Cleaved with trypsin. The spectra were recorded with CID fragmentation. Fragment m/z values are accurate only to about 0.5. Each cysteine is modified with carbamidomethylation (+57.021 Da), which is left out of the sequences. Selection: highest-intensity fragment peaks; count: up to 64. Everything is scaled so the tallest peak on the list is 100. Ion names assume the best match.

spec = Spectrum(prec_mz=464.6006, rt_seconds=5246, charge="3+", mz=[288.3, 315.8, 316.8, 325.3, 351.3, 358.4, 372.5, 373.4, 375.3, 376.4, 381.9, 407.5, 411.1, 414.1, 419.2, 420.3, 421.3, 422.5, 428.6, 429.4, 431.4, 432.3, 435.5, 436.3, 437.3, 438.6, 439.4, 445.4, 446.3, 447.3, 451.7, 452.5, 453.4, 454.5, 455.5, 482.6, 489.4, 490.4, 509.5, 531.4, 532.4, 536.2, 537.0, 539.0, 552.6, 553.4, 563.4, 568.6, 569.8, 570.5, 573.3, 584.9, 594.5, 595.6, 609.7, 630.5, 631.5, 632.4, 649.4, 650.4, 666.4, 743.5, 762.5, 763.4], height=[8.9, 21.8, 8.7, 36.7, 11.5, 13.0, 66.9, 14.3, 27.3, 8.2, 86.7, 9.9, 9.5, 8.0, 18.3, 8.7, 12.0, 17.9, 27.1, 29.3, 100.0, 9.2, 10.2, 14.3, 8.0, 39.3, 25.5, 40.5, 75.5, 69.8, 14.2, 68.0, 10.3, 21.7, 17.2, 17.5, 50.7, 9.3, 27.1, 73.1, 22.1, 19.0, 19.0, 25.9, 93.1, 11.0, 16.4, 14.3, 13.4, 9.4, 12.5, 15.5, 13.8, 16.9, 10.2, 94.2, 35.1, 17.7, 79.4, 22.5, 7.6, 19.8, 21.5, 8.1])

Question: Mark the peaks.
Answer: 288.3 y2, 489.4 y4, 649.4 y5, 325.3 y5²⁺, 762.5 y6, 381.9 y6²⁺, 431.4 y7²⁺, 531.4 b5, 630.5 b6, 315.8 b6²⁺, 743.5 b7, 372.5 b7²⁺, 452.5 b8²⁺, 375.3 y3 or b3, 509.5 y9²⁺ or b9²⁺, 490.4 y4 isotope, 532.4 b5 isotope, 631.5 b6 isotope, 650.4 y5 isotope, 763.4 y6 isotope

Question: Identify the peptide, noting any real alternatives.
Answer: KFVGVVLCNSLR (0.99)

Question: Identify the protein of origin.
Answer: Fibronectin type III domain-containing protein 1 (FNDC1, Q4ZHG4), residues 1794 to 1805.

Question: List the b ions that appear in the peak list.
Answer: b5, b6, b7 and b8.